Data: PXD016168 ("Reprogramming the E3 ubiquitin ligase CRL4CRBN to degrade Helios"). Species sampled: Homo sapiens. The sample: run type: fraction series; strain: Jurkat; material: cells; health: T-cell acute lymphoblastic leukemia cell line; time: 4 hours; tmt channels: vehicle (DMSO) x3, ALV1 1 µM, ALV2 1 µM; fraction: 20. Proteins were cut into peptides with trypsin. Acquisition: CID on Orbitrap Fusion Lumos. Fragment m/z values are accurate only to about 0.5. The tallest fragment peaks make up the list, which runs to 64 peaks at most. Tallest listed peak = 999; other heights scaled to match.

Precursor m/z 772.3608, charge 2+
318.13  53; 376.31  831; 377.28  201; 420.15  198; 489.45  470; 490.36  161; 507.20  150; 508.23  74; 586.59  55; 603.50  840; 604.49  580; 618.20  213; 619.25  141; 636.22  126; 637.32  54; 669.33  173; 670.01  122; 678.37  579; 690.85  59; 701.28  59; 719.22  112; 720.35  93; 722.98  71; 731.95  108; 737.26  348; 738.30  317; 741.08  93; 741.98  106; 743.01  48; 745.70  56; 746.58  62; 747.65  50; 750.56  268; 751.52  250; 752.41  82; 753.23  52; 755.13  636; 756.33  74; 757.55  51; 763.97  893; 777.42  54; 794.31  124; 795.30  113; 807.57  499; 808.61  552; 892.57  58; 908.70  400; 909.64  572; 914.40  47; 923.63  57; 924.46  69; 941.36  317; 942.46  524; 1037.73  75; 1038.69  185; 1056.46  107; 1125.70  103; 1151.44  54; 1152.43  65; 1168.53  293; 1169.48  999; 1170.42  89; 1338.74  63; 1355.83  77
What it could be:
1) (ac)-M(ox)DDSETGFNLK(tmt): firm, 99%
Modified residues: acetylation on the N-terminus, oxidation on M1 and a TMT 6/10/11-plex tag on K11
Molecular formula: C62[13C]4H103N14[15N]O25S
Mass error: -0.3 ppm
From protein: Ceramide-1-phosphate transfer protein (CPTP, Q5TA50)
Position in protein: 1-11
Precursor neutral mass: 1542.707 Da
Order not shown by the fragments: M1-D3
What each peak is: 376.31 is y_1; 377.28 is y_1 M+1; 420.15 is b_3; 489.45 is y_2; 490.36 is y_2 M+1; 507.20 is b_4; 586.59 is y_3-NH3; 603.50 is y_3; 618.20 is b_5-H2O; 636.22 is b_5; 637.32 is b_5 M+1; 719.22 is b_6-H2O; 737.26 is b_6; 750.56 is y_4; 794.31 is b_7; 807.57 is y_5; 908.70 is y_6; 941.36 is b_8; 1037.73 is y_7; 1151.44 is b_10-NH3; 1168.53 is b_10